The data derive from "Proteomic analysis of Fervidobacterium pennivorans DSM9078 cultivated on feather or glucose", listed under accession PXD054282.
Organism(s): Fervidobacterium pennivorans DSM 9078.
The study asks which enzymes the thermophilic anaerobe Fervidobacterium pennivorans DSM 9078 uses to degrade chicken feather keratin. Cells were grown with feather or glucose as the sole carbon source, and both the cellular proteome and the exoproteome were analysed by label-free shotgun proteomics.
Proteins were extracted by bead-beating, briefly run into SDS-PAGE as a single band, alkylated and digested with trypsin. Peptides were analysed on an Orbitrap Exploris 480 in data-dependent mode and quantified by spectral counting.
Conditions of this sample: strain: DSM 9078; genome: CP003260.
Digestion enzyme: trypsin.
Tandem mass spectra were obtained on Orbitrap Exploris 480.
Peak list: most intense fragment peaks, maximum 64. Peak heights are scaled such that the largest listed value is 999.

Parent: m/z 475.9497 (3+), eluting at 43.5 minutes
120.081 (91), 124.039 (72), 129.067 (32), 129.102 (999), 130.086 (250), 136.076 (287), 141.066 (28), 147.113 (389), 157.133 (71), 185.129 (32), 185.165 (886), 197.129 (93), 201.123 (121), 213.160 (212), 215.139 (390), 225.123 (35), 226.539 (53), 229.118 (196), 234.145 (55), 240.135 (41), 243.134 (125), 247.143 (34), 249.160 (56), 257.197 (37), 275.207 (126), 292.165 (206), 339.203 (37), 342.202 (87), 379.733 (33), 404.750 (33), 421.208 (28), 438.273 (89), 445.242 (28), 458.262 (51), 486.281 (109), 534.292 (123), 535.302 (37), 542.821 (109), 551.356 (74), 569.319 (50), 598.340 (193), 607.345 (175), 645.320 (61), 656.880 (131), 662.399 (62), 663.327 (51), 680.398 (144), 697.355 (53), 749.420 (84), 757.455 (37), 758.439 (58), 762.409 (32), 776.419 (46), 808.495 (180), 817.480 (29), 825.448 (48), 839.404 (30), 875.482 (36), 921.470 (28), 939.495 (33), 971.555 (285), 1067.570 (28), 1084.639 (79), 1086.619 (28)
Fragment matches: y1-H2O 129.10, y1-NH3 130.09, immonium Y 136.08, y1 147.11, a2 185.17, internal VE-CO 201.12, b2 213.16, internal EI-CO 215.14, internal EI-H2O 225.12, internal VE 229.12, internal EI 243.13, y2-H2O 257.20, y2 275.21, internal YK 292.17, b3 342.20, y6++ 404.75, internal YKE 421.21, y3 438.27, y7++ 486.28, internal EIYK 534.29, y8++ 542.82, y4 551.36, y9-H2O++ 598.34, y9++ 607.35, y10++ 656.88, y5 680.40, y6 808.50, b7 875.48, y7 971.56, y8 1084.64
Sequence: LVEIYKEIYKK
Certainty: 99%
Modifications: none
Formula: C69H112N14O18
Bonds covered: 10 of 10
Observed mass: 1424.827 Da